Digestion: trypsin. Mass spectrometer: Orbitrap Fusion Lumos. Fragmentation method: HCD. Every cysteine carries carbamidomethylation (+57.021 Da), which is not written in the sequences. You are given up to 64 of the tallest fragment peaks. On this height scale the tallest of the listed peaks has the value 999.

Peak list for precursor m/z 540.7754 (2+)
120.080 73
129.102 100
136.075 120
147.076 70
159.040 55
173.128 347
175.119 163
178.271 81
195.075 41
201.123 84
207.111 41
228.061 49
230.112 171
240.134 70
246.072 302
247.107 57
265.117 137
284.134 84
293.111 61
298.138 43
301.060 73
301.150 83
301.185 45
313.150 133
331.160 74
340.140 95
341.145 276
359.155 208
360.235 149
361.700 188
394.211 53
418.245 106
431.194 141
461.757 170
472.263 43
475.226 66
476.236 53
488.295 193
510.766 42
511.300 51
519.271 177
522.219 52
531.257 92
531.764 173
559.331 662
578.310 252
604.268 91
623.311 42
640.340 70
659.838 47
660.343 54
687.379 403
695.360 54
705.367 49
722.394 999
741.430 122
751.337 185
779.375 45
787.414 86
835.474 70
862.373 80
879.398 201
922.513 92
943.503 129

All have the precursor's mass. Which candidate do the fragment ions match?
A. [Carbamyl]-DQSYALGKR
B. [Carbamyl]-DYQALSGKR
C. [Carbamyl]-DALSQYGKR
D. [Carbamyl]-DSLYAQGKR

Candidate D: [Carbamyl]-DSLYAQGKR. Per candidate, the matched b and y ions number 5 for A, 5 for B, 5 for C and 14 for D.

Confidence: high, 90%
Explained peaks:
ion	m/z
imm Y	136.075
b1	159.040
internal SL-CO	173.128
y1	175.119
internal SL	201.123
b2-H2O	228.061
b2	246.072
a3	331.160
b3-H2O	341.145
b3	359.155
y3	360.235
y6^2	361.700
y7^2	418.245
y8^2	461.757
y4	488.295
b4	522.219
parent-H2O^2	531.764
y5	559.331
y6-NH3	705.367
y6	722.394
y7	835.474
y8	922.513